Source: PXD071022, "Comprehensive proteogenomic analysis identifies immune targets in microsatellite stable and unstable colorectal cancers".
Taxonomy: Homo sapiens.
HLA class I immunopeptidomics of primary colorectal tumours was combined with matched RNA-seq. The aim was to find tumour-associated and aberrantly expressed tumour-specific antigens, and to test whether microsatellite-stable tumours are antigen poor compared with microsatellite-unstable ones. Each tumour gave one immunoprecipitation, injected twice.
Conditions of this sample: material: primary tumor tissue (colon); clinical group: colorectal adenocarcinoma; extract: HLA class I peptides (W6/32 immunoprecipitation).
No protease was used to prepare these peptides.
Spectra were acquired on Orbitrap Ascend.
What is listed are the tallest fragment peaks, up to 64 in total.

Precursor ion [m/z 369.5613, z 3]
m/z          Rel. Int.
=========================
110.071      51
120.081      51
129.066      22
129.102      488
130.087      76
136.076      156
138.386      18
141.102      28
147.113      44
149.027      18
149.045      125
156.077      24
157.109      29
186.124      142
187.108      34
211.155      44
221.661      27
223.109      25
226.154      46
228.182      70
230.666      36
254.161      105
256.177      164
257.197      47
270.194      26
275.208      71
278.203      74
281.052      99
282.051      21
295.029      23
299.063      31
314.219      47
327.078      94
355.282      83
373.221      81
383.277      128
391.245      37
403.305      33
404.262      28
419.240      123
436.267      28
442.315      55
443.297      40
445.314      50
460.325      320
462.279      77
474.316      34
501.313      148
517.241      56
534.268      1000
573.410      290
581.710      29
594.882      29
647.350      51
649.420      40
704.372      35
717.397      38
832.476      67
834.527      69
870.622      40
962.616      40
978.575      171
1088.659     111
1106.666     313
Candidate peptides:
#1 RVYDLGKKK: confident, 99%
Mods: none
Share of listed intensity explained: 64%
Protein match: Splicing factor 3B subunit 3 (SF3B3, Q15393)
Position in protein: 968-976
Taxon: Homo sapiens
Fragment annotation: 120.081 -> b2-NH3 2+, 129.102 -> y1-H2O, 130.087 -> y1-NH3, 136.076 -> Y immonium, 147.113 -> y1, 186.124 -> int GK, 228.182 -> a2, 230.666 -> y4 2+, 256.177 -> b2, 257.197 -> y2-H2O, 275.208 -> y2, 314.219 -> int GKK, 391.245 -> a3, 403.305 -> y3, 419.240 -> b3, 442.315 -> y4-H2O, 443.297 -> y4-NH3, 460.325 -> y4, 517.241 -> b4-NH3, 534.268 -> b4, 573.410 -> y5, 647.350 -> b5, 704.372 -> b6, 832.476 -> b7, 1106.666 -> prec